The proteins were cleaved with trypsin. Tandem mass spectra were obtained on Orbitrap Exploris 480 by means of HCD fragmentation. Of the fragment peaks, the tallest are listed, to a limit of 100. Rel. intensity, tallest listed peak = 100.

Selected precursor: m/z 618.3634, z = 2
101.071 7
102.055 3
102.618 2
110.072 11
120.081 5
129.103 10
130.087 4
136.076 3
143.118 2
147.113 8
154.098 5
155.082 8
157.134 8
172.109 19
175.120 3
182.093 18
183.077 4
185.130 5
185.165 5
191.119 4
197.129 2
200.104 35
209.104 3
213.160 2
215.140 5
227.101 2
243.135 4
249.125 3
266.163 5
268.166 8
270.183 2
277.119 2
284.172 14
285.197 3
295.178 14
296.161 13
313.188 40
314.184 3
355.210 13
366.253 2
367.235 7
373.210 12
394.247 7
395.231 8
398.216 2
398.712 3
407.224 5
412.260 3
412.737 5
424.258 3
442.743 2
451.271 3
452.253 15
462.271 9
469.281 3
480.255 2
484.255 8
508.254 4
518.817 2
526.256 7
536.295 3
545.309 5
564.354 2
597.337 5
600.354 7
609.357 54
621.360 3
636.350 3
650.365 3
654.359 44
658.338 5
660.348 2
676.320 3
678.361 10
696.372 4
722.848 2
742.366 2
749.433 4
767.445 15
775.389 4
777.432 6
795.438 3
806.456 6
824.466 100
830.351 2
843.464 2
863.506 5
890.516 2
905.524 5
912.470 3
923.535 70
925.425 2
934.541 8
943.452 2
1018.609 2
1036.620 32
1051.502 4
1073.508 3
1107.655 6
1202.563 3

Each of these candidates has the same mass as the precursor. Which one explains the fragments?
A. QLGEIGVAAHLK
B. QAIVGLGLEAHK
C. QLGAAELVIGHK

B = QAIVGLGLEAHK.

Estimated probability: 99%
Fragment ions: 147.113 = y1, 284.172 = y2, 355.210 = y3, 484.255 = y4, 597.337 = y5, 654.359 = y6, 767.445 = y7, 824.466 = y8, 412.737 = y8(2+), 923.535 = y9, 462.271 = y9(2+), 1036.620 = y10, 518.817 = y10(2+), 1107.655 = y11, 200.104 = b2, 313.188 = b3, 412.260 = b4, 469.281 = b5, 545.309 = b11(2+), 129.103 = y1-H2O, 130.087 = y1-NH3, 266.163 = y2-H2O, 636.350 = y6-H2O, 749.433 = y7-H2O, 806.456 = y8-H2O, 905.524 = y9-H2O, 1018.609 = y10-H2O, 182.093 = b2-H2O, 183.077 = b2-NH3, 295.178 = b3-H2O, 296.161 = b3-NH3, 394.247 = b4-H2O, 395.231 = b4-NH3, 451.271 = b5-H2O, 452.253 = b5-NH3, 564.354 = b6-H2O, 863.506 = b9-H2O, 934.541 = b10-H2O, 101.071 = a1, 172.109 = a2, 285.197 = a3, 609.357 = parent-H2O(2+), 157.134 = int AI-CO, 185.130 = int AI, 185.165 = int IV-CO, 209.104 = int AH, 213.160 = int IV, 215.140 = int LE-CO, 243.135 = int LE, 270.183 = int IVG, 102.055 = immonium E, 110.072 = immonium H